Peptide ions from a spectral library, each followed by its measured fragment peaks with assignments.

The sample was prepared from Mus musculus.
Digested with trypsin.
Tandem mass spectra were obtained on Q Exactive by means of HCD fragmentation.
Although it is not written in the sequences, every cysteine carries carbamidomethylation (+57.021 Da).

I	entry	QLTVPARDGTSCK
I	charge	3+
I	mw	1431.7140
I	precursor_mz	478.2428
[130.086]=0.03 <y1-NH3>
[147.112]=0.04 <y1>
[173.128]=0.28 <int TV-CO>
[196.143]=0.27
[197.127]=0.13 <int VP>
[201.122]=0.05 <int TV>
[214.155]=0.06 <a2>
[224.137]=0.05 <b2-H2O>
[225.122]=0.03 <b2-NH3>
[260.611]=0.03
[307.145]=0.04 <y2>
[326.171]=0.10 <b3-NH3>
[331.159]=0.03
[379.233]=0.06
[472.239]=0.31 <prec-H2O+++>
[487.232]=0.06 <y9-H2O++>
[487.723]=0.05 <y9-NH3++>
[495.835]=0.05
[496.233]=1.00 <y9++>
[545.769]=0.05 <y10++>
[552.243]=0.04 <y5>
[554.784]=0.04 <b11-H2O++>
[596.291]=0.13 <y11++>
[685.321]=0.04
[817.359]=0.04
[845.347]=0.03
[863.353]=0.04
[991.458]=0.24 <y9>
[1206.994]=0.03
Probability: 99%

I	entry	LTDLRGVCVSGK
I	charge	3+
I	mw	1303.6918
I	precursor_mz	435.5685
[130.085]=0.02 <y1-NH3>
[131.466]=0.01
[136.065]=0.02
[136.075]=0.28
[136.769]=0.01
[142.122]=0.03
[147.112]=0.03 <y1>
[152.106]=0.02
[161.073]=0.02
[175.118]=0.08
[187.143]=0.07 <a2>
[189.068]=0.07
[193.095]=0.02
[204.133]=0.08 <y2>
[214.154]=0.02
[215.137]=0.02 <b2>
[221.091]=0.02
[232.110]=0.01
[255.144]=0.02
[267.115]=0.02
[272.170]=1.00
[291.165]=0.12 <y3>
[309.926]=0.01
[352.132]=0.06
[390.233]=0.02 <y4>
[417.241]=0.02
[428.637]=0.01
[488.272]=0.39 <y9++>
[516.308]=0.05
[518.240]=0.02
[545.784]=0.20 <y10++>
[587.798]=0.02 <y11-NH3++>
[596.308]=0.30 <y11++>
[601.808]=0.02
[657.375]=0.02
[681.303]=0.02
[706.351]=0.02 <y7>
[738.322]=0.21
[772.416]=0.03
[802.392]=0.02
[873.461]=0.02
[887.438]=0.02
[901.455]=0.02
[976.379]=0.02
[1073.427]=0.02
Probability: 99%